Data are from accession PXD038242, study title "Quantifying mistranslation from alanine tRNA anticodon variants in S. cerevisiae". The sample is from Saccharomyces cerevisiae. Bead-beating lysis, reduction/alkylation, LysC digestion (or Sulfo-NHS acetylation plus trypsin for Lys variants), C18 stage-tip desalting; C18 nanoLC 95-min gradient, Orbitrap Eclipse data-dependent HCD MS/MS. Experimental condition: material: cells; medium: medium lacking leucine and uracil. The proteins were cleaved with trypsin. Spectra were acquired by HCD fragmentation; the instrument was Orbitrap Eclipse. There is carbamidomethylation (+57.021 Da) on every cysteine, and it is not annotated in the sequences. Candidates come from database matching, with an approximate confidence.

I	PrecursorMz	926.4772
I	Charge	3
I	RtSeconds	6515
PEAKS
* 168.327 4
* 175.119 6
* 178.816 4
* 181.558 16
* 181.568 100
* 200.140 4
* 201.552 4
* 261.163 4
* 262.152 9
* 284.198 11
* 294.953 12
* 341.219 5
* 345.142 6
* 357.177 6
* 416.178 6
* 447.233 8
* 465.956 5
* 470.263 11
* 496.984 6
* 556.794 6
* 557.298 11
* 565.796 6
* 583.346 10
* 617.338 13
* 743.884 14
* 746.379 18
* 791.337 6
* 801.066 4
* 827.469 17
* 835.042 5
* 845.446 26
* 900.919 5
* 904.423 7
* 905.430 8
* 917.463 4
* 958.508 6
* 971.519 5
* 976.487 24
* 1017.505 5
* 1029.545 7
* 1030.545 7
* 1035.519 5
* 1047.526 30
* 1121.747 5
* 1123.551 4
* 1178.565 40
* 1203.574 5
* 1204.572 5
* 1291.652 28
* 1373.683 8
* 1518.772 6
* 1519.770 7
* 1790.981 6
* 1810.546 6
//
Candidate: IK(ac)GELPFMATENIIMAMVEK(ac)NASR - moderate, 80%; else other - very low, 20%
Fragment assignments:
- 175.119: y1
- 262.152: y2
- 284.198: b2
- 341.219: b3
- 345.142: int. TEN
- 357.177: int. K(ac)GE
- 416.178: int. ATEN
- 447.233: y4
- 470.263: b4
- 556.794: b10-H2O++
- 565.796: b10++
- 583.346: b5
- 617.338: y5
- 743.884: b13++
- 746.379: y6
- 827.469: b7
- 845.446: y7
- 958.508: b8
- 976.487: y8
- 1029.545: b9
- 1030.545: b9 13C
- 1047.526: y9
- 1178.565: y10
- 1291.652: y11
- 1373.683: b12
- 1518.772: y13
- 1519.770: y13 13C